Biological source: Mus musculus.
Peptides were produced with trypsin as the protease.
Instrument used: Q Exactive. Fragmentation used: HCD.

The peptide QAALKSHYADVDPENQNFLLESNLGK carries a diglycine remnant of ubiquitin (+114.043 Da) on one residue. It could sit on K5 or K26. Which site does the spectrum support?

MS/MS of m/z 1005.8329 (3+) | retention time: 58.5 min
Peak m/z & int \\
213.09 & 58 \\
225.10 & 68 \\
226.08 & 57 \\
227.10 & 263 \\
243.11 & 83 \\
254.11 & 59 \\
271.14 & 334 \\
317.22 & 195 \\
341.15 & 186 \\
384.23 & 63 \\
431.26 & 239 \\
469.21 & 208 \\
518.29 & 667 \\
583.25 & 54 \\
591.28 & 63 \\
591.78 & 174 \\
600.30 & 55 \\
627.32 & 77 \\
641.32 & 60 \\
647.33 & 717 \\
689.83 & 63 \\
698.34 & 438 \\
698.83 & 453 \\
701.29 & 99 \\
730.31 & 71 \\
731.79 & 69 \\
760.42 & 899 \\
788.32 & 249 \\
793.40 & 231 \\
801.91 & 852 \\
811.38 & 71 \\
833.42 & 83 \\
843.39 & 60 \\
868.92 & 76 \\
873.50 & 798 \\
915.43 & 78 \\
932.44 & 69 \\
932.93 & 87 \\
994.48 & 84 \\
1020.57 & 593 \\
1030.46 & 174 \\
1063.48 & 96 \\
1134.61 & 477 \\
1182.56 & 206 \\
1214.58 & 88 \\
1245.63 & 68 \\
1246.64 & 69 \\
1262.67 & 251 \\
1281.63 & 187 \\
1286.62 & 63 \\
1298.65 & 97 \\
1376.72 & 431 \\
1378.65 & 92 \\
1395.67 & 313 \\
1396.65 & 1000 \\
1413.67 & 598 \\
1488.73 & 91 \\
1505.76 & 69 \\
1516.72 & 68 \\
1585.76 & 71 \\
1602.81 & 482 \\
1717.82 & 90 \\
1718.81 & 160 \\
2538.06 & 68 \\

Answer: K5 (QAALK[GG]SHYADVDPENQNFLLESNLGK). Modification at K5 explains y7 at 760.42, y14(2+) at 801.91 and y8 at 873.50; modification at K26 does not.

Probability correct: 99%
Fragment assignments: 1396.65 b12-17, 760.42 y7, 801.91 y14(2+), 873.50 y8, 647.33 y6, 518.29 y5, 1413.67 b12, 1020.57 y9, 1602.81 y14, 1134.61 y10, 698.83 b12-17(2+), 698.34 b12-18(2+), 1376.72 y12, 271.14 b3, 1395.67 b12-18, 227.10 int. PE, 1262.67 y11, 431.26 y4, 793.40 y14-17(2+), 469.21 int. PENQ, 1182.56 b10-17, 317.22 y3, 1281.63 b11-17, 341.15 int. PEN, 591.78 b10-17(2+), 1298.65 b11, 1063.48 b18-17(2+), 1488.73 y13-17, 932.93 b16-17(2+), 243.11 int. NQ, 833.42 b7-17, 730.31 int. PENQNF, 811.38 b14-18(2+), 1505.76 y13, 932.44 b16-18(2+), 225.10 int. SH, 384.23 b4, 591.28 b10-18(2+), 254.11 b3-17, 213.09 int. DP, 600.30 b10(2+), 583.25 int. PENQN